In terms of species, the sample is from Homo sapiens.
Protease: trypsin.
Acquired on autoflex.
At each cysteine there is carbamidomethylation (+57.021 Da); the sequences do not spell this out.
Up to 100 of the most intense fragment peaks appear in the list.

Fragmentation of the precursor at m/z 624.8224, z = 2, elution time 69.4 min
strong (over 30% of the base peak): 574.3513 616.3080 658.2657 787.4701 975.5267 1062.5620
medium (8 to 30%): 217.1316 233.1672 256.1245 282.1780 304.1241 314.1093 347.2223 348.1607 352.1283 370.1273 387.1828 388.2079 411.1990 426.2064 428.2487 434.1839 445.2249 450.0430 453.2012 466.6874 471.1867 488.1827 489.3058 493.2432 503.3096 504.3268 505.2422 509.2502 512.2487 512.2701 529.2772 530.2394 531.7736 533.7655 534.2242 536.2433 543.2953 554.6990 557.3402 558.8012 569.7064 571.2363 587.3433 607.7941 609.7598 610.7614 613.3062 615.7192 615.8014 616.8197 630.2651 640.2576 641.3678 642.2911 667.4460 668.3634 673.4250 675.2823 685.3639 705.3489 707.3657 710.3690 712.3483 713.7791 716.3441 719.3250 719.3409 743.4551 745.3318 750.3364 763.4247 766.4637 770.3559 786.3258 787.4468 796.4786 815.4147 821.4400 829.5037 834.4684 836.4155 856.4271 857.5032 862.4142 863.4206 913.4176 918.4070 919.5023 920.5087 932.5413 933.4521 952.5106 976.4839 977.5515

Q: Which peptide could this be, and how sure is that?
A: {"WSGMNVAGVSLK": "99%"}

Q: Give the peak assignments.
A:
975.5267  y10
574.3513  y6
616.3080  p-NH3^2
1062.5620  y11
787.4701  y8
658.2657  b6-NH3
503.3096  y5
673.4250  y7
557.3402  y6-NH3
531.7736  y11^2
786.3258  b8-NH3
347.2223  y3
675.2823  b6

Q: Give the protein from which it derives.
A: L-lactate dehydrogenase A chain (LDHA, P00338), residues 201 to 212.

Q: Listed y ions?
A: y3, y5, y6, y7, y8, y10 and y11.

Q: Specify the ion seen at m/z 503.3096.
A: The peak at m/z 503.3096 comes from y5, that is, the last 5 residues (GVSLK), charge 1+.

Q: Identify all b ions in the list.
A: b6.